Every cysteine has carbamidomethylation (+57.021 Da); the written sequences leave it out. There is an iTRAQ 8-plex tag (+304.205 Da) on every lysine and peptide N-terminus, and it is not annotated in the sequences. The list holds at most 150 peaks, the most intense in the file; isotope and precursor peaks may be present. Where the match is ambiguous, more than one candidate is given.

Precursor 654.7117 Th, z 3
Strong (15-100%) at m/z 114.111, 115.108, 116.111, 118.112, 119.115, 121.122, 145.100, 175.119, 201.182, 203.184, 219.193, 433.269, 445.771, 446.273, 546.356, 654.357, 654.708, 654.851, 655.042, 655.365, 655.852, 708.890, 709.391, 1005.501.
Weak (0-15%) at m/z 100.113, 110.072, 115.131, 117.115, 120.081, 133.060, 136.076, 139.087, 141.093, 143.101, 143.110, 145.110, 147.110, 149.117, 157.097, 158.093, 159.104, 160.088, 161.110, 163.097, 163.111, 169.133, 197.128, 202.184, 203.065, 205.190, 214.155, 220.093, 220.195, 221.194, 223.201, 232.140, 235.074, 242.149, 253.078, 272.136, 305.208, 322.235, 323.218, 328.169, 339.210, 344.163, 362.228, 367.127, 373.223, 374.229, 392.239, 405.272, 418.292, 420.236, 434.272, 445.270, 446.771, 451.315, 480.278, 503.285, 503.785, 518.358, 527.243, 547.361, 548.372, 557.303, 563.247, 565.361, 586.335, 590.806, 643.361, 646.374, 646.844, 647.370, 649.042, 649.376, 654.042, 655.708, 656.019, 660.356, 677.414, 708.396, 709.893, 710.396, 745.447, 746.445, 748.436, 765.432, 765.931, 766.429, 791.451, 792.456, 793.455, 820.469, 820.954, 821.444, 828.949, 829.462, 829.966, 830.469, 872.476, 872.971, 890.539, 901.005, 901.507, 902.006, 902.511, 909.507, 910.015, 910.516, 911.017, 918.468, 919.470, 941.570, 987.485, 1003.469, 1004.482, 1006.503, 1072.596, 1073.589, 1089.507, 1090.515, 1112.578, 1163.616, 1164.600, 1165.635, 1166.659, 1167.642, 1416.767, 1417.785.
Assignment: QLPSGGLN[+0.9840]GRPEK
Probability: 0.98
Modifications: deamidation on N8
Formula: C71[13C]14H144N24[15N]2O26
Monoisotopic mass: 1961.1155 Da
Mass error: -1.2 ppm
Intensity explained: 49%
Source protein: Geranylgeranyl transferase type-2 subunit beta (C7M84_013959, A0A423SUT9)
Protein positions: 224-236
Measured neutral mass: 1961.113 Da
Identified fragments: 114.111 tag reporter, 115.108 tag reporter, 116.111 tag reporter, 117.115 tag reporter, 118.112 tag reporter, 119.115 tag reporter, 121.122 tag reporter, 339.210 y(3)++, 405.272 a(1)+, 433.269 b(1)+, 434.272 b(1)+ iso1, 445.771 y(5)++, 446.273 y(5)++ iso1, 446.771 y(5)++ iso2, 451.315 y(1)+, 503.285 y(6)++, 503.785 y(6)++ iso1, 518.358 a(2)+, 527.243 int(PSGGLN[+0.9840]), 546.356 b(2)+, 547.361 b(2)+ iso1, 643.361 b(10)++, 649.042 p-NH3+++, 649.376 p-NH3+++ iso1, 654.708 p+++, 655.042 p+++ iso1, 677.414 y(3)+, 708.890 y(11)++, 709.391 y(11)++ iso1, 709.893 y(11)++ iso2, 710.396 y(11)++ iso3, 765.432 y(12)++, 765.931 y(12)++ iso1, 766.429 y(12)++ iso2, 890.539 y(5)+, 1072.596 b(8)+, 1112.578 b(9)-NH3+, 1416.767 y(11)+

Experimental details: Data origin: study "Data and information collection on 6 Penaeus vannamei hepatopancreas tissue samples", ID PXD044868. The origin of the sample is Penaeus vannamei. Experimental condition: material: hepatopancreas; treatment: white spot syndrome virus infection; time: 12 h post infection. Cleaved with trypsin. The instrument used was Q Exactive HF.